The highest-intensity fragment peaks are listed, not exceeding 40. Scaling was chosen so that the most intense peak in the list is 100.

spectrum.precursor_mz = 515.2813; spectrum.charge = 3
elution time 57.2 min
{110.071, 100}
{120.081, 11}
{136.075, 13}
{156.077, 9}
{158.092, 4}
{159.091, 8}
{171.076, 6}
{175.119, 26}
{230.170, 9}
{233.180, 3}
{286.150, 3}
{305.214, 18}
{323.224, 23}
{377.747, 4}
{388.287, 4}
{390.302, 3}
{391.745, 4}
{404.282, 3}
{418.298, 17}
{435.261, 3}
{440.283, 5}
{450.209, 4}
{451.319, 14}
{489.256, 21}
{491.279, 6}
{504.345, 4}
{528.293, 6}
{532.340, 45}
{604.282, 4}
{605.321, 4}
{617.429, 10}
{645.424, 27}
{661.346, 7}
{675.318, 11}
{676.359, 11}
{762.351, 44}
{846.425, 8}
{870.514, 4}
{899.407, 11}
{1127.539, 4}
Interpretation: (tmtpro)-LNLHSADWQR
Confidence in the match: firm, 99%
Modifications: a TMTpro tag on the N-terminus
Elemental formula: C62[13C]7H107N19[15N]2O19
Calculated monoisotopic mass: 1542.8228 Da
Error: -0.4 ppm
Share of listed intensity explained: 74%
Cleavages seen: 8 of 9
Organism: Homo sapiens
Order taken from the database: W8-Q9
Assigned peaks:
imm. H	110.071
y1-NH3+	158.092
imm. W	159.091
y1+	175.119
y2-NH3+	286.150
tag ion	305.214
a1+	390.302
b4++	391.745
b1+	418.298
b5++	435.261
y7++	450.209
y3+	489.256
a2+	504.345
b7++	528.293
b2+	532.340
y4+	604.282
a3+	617.429
b3+	645.424
y5+	675.318
b9-H2O++	676.359
y6+	762.351
y7+	899.407

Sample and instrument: Sample origin: Homo sapiens. The peptides result from digestion with trypsin. Fragmentation was carried out by HCD, with Orbitrap Exploris 480 as the instrument.